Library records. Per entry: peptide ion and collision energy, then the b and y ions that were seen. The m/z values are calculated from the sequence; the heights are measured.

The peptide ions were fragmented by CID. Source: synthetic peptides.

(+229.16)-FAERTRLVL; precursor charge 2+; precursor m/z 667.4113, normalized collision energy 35
```
1) 344.254 = 2 <y(3)>
2) 377.239 = 6 <b(1)>
3) 379.256 = 2 <y(6)^2>
4) 448.276 = 5 <b(2)>
5) 479.296 = 3 <y(8)^2>
6) 495.788 = 15 <b(6)^2>
7) 500.355 = 6 <y(4)>
8) 552.330 = 23 <b(7)^2>
9) 577.318 = 33 <b(3)>
10) 601.864 = 100 <b(8)^2>
11) 733.419 = 6 <b(4)>
12) 757.504 = 21 <y(6)>
13) 834.467 = 2 <b(5)>
14) 957.584 = 5 <y(8)>
15) 990.568 = 3 <b(6)>
```

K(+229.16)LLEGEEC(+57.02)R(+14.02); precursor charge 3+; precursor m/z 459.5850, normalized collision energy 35
```
1) 175.086 = 4 <y(2)^2>
2) 189.135 = 22 <y(1)>
3) 239.608 = 3 <y(3)^2>
4) 292.720 = 33 <b(3)^2>
5) 304.129 = 6 <y(4)^2>
6) 332.640 = 44 <y(5)^2>
7) 349.165 = 21 <y(2)>
8) 357.242 = 58 <b(4)^2>
9) 385.752 = 40 <b(5)^2>
10) 397.161 = 69 <y(6)^2>
11) 450.274 = 100 <b(6)^2>
12) 453.703 = 42 <y(7)^2>
13) 471.349 = 79 <b(2)>
14) 478.208 = 41 <y(3)>
15) 510.245 = 3 <y(8)^2>
16) 514.795 = 25 <b(7)^2>
17) 584.433 = 55 <b(3)>
18) 594.810 = 11 <b(8)^2>
19) 607.250 = 17 <y(4)>
20) 664.272 = 75 <y(5)>
21) 713.476 = 21 <b(4)>
22) 770.497 = 2 <b(5)>
23) 793.315 = 22 <y(6)>
```

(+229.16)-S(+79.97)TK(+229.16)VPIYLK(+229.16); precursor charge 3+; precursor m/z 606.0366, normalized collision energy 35
```
1) 376.276 = 11 <y(1)>
2) 397.169 = 4 <b(1)>
3) 428.241 = 10 <b(3)^2>
4) 431.784 = 4 <y(5)^2>
5) 477.775 = 100 <b(4)^2>
6) 489.360 = 11 <y(2)>
7) 582.843 = 14 <b(6)^2>
8) 652.423 = 25 <y(3)>
9) 659.947 = 5 <y(7)^2>
10) 664.375 = 7 <b(7)^2>
11) 710.471 = 19 <y(8)^2>
12) 720.917 = 3 <b(8)^2>
13) 765.507 = 4 <y(4)>
14) 862.560 = 68 <y(5)>
15) 954.543 = 3 <b(4)>
16) 961.628 = 4 <y(6)>
17) 1051.595 = 2 <b(5)>
```

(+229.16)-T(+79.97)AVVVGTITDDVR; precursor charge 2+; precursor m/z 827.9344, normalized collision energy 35
```
1) 274.187 = 6 <y(2)>
2) 389.214 = 2 <y(3)>
3) 411.184 = 2 <b(1)>
4) 581.290 = 4 <b(3)>
5) 605.289 = 1 <y(5)>
6) 680.358 = 3 <b(4)>
7) 779.427 = 100 <b(5)>
8) 819.421 = 11 <y(7)>
9) 876.442 = 4 <y(8)>
10) 975.511 = 4 <y(9)>
11) 1074.579 = 4 <y(10)>
12) 1173.647 = 2 <y(11)>
13) 1244.684 = 5 <y(12)>
14) 1266.654 = 1 <b(10)>
15) 1381.681 = 4 <b(11)>
```

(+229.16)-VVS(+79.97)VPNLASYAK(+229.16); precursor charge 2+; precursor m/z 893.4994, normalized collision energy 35
```
1) 329.239 = 14 <b(1)>
2) 376.276 = 14 <y(1)>
3) 428.307 = 16 <b(2)>
4) 447.313 = 8 <y(2)>
5) 498.290 = 8 <y(7)^2>
6) 546.816 = 3 <y(8)^2>
7) 595.305 = 4 <b(3)>
8) 596.350 = 73 <y(9)^2>
9) 610.376 = 5 <y(3)>
10) 679.850 = 2 <y(10)^2>
11) 694.374 = 5 <b(4)>
12) 697.408 = 15 <y(4)>
13) 729.384 = 4 <y(11)^2>
14) 768.445 = 11 <y(5)>
15) 791.427 = 14 <b(5)>
16) 881.529 = 3 <y(6)>
17) 995.572 = 3 <y(7)>
18) 1018.554 = 3 <b(7)>
19) 1089.591 = 4 <b(8)>
20) 1092.625 = 100 <y(8)>
21) 1191.693 = 26 <y(9)>
22) 1358.692 = 6 <y(10)>
23) 1410.723 = 5 <b(11)>
24) 1457.760 = 4 <y(11)>
```

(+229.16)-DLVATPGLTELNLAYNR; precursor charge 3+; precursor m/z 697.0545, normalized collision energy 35
```
1) 289.162 = 18 <y(2)>
2) 345.197 = 2 <b(1)>
3) 432.240 = 4 <y(7)^2>
4) 452.225 = 100 <y(3)>
5) 458.281 = 4 <b(2)>
6) 496.762 = 6 <y(8)^2>
7) 523.262 = 73 <y(4)>
8) 547.285 = 14 <y(9)^2>
9) 557.350 = 18 <b(3)>
10) 628.387 = 37 <b(4)>
11) 632.338 = 10 <y(11)^2>
12) 636.346 = 24 <y(5)>
13) 680.865 = 55 <y(12)^2>
14) 729.434 = 76 <b(5)>
15) 731.388 = 10 <y(13)^2>
16) 750.389 = 39 <y(6)>
17) 766.907 = 2 <y(14)^2>
18) 816.441 = 6 <y(15)^2>
19) 826.487 = 6 <b(6)>
20) 863.473 = 35 <y(7)>
21) 872.983 = 6 <y(16)^2>
22) 883.509 = 12 <b(7)>
23) 992.516 = 14 <y(8)>
24) 996.593 = 10 <b(8)>
25) 1093.564 = 8 <y(9)>
26) 1097.640 = 6 <b(9)>
27) 1226.683 = 4 <b(10)>
```

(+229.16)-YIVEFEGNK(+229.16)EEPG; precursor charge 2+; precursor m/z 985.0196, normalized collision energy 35
```
1) 393.234 = 7 <b(1)>
2) 506.318 = 8 <b(2)>
3) 605.386 = 7 <b(3)>
4) 618.309 = 2 <y(9)^2>
5) 734.429 = 10 <b(4)>
6) 769.935 = 6 <b(9)^2>
7) 788.435 = 5 <y(5)>
8) 788.906 = 5 <y(12)^2>
9) 834.456 = 27 <b(10)^2>
10) 881.497 = 6 <b(5)>
11) 898.977 = 100 <b(11)^2>
12) 902.478 = 4 <y(6)>
13) 947.504 = 8 <b(12)^2>
14) 959.500 = 10 <y(7)>
15) 1010.540 = 8 <b(6)>
16) 1067.561 = 2 <b(7)>
17) 1088.542 = 3 <y(8)>
18) 1181.604 = 6 <b(8)>
19) 1235.611 = 8 <y(9)>
20) 1364.653 = 4 <y(10)>
21) 1463.722 = 5 <y(11)>
22) 1576.806 = 2 <y(12)>
```

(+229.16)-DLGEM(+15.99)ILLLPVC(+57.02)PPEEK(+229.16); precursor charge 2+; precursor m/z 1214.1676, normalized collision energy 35
```
1) 376.276 = 2 <y(1)>
2) 505.318 = 3 <y(2)>
3) 515.303 = 1 <b(3)>
4) 634.361 = 1 <y(3)>
5) 644.345 = 6 <b(4)>
6) 731.414 = 4 <y(4)>
7) 791.381 = 5 <b(5)>
8) 828.466 = 34 <y(5)>
9) 904.465 = 9 <b(6)>
10) 988.497 = 13 <y(6)>
11) 1017.549 = 19 <b(7)>
12) 1087.566 = 2 <y(7)>
13) 1130.633 = 38 <b(8)>
14) 1184.618 = 100 <y(8)>
15) 1243.717 = 49 <b(9)>
16) 1297.702 = 25 <y(9)>
17) 1410.786 = 9 <y(10)>
18) 1439.838 = 3 <b(11)>
19) 1523.870 = 6 <y(11)>
20) 1599.869 = 4 <b(12)>
21) 1636.955 = 2 <y(12)>
```

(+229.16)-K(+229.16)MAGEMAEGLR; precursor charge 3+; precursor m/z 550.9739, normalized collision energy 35
```
1) 175.119 = 15 <y(1)>
2) 288.203 = 3 <y(2)>
3) 294.218 = 21 <b(1)^2>
4) 345.224 = 74 <y(3)>
5) 359.738 = 19 <b(2)^2>
6) 395.257 = 31 <b(3)^2>
7) 403.197 = 2 <y(7)^2>
8) 431.708 = 3 <y(8)^2>
9) 467.227 = 2 <y(9)^2>
10) 474.267 = 24 <y(4)>
11) 488.289 = 74 <b(5)^2>
12) 532.747 = 17 <y(10)^2>
13) 553.809 = 13 <b(6)^2>
14) 587.428 = 4 <b(1)>
15) 589.327 = 48 <b(7)^2>
16) 653.849 = 82 <b(8)^2>
17) 676.345 = 22 <y(6)>
18) 682.359 = 100 <b(9)^2>
19) 718.469 = 4 <b(2)>
20) 738.901 = 10 <b(10)^2>
21) 789.506 = 2 <b(3)>
22) 805.387 = 3 <y(7)>
23) 846.527 = 1 <b(4)>
24) 862.409 = 18 <y(8)>
25) 933.446 = 9 <y(9)>
26) 975.570 = 2 <b(5)>
27) 1064.486 = 9 <y(10)>
28) 1177.647 = 1 <b(7)>
```

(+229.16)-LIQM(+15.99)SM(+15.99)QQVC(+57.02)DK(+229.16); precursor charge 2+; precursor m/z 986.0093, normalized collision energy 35
```
1) 343.254 = 20 <b(1)>
2) 376.276 = 100 <y(1)>
3) 456.338 = 35 <b(2)>
4) 491.303 = 12 <y(2)>
5) 584.397 = 33 <b(3)>
6) 620.797 = 2 <y(8)^2>
7) 651.333 = 42 <y(3)>
8) 694.315 = 3 <y(9)^2>
9) 731.432 = 14 <b(4)>
10) 750.402 = 31 <y(4)>
11) 758.344 = 3 <y(10)^2>
12) 814.886 = 5 <y(11)^2>
13) 818.464 = 8 <b(5)>
14) 878.460 = 20 <y(5)>
15) 965.500 = 11 <b(6)>
16) 1006.519 = 9 <y(6)>
17) 1093.558 = 10 <b(7)>
18) 1153.554 = 8 <y(7)>
19) 1221.617 = 12 <b(8)>
20) 1240.586 = 16 <y(8)>
21) 1320.685 = 23 <b(9)>
22) 1387.622 = 20 <y(9)>
23) 1480.716 = 5 <b(10)>
24) 1515.680 = 14 <y(10)>
25) 1595.743 = 77 <b(11)>
26) 1628.764 = 11 <y(11)>
```

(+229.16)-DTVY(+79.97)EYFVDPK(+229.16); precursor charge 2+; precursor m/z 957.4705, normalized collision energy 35
```
1) 345.197 = 3 <b(1)>
2) 376.276 = 5 <y(1)>
3) 446.245 = 1 <b(2)>
4) 473.328 = 100 <y(2)>
5) 545.313 = 2 <b(3)>
6) 588.355 = 4 <y(3)>
7) 687.424 = 2 <y(4)>
8) 788.343 = 1 <b(4)>
9) 834.492 = 2 <y(5)>
10) 917.385 = 14 <b(5)>
11) 997.556 = 3 <y(6)>
12) 1080.449 = 4 <b(6)>
13) 1227.517 = 4 <b(7)>
14) 1326.586 = 9 <b(8)>
15) 1369.628 = 2 <y(8)>
16) 1441.613 = 80 <b(9)>
17) 1569.744 = 2 <y(10)>
```

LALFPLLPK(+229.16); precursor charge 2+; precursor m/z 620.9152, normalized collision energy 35
```
1) 298.213 = 12 <b(3)>
2) 376.276 = 7 <y(1)>
3) 398.778 = 17 <y(5)^2>
4) 445.281 = 25 <b(4)>
5) 472.313 = 18 <y(6)^2>
6) 473.328 = 100 <y(2)>
7) 528.855 = 1 <y(7)^2>
8) 542.334 = 4 <b(5)>
9) 586.413 = 9 <y(3)>
10) 655.418 = 7 <b(6)>
11) 699.497 = 2 <y(4)>
12) 768.502 = 71 <b(7)>
13) 796.549 = 94 <y(5)>
14) 943.618 = 3 <y(6)>
```

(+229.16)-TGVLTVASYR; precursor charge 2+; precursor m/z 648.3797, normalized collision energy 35
```
1) 331.218 = 37 <b(1)>
2) 338.182 = 13 <y(2)>
3) 388.239 = 34 <b(2)>
4) 425.214 = 11 <y(3)>
5) 483.274 = 7 <y(9)^2>
6) 487.308 = 90 <b(3)>
7) 496.251 = 29 <y(4)>
8) 595.320 = 27 <y(5)>
9) 600.392 = 66 <b(4)>
10) 696.367 = 58 <y(6)>
11) 701.440 = 64 <b(5)>
12) 800.508 = 67 <b(6)>
13) 809.452 = 67 <y(7)>
14) 871.545 = 100 <b(7)>
15) 908.520 = 23 <y(8)>
16) 958.577 = 52 <b(8)>
17) 965.541 = 94 <y(9)>
18) 1121.640 = 30 <b(9)>
```

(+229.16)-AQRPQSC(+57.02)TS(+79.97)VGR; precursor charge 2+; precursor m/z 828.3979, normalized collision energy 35
```
1) 331.209 = 5 <y(3)>
2) 429.266 = 2 <b(2)>
3) 449.259 = 1 <b(6)^2>
4) 498.207 = 4 <y(4)>
5) 536.218 = 2 <y(9)^2>
6) 579.798 = 2 <b(8)^2>
7) 585.367 = 9 <b(3)>
8) 599.255 = 4 <y(5)>
9) 614.269 = 3 <y(10)^2>
10) 663.297 = 3 <b(9)^2>
11) 678.298 = 1 <y(11)^2>
12) 682.420 = 3 <b(4)>
13) 712.831 = 7 <b(10)^2>
14) 741.342 = 6 <b(11)^2>
15) 759.286 = 4 <y(6)>
16) 810.478 = 100 <b(5)>
17) 846.318 = 6 <y(7)>
18) 974.376 = 2 <y(8)>
19) 1057.541 = 2 <b(7)>
20) 1071.429 = 6 <y(9)>
21) 1158.589 = 3 <b(8)>
22) 1227.530 = 6 <y(10)>
23) 1481.677 = 1 <b(11)>
```